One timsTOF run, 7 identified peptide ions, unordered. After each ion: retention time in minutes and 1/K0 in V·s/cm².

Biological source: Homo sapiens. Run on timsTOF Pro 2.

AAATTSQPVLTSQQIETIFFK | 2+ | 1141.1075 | 92.9 min | 1.259
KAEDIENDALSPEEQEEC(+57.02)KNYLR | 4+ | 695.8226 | 56.8 min | 0.943
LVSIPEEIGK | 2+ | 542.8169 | 61.2 min | 0.885
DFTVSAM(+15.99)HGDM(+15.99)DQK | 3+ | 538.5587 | 34.7 min | 0.863
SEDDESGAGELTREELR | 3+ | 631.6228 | 48.7 min | 0.910
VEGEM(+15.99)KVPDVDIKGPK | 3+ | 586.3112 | 44.7 min | 0.904
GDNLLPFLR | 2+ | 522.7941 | 82.0 min | 0.868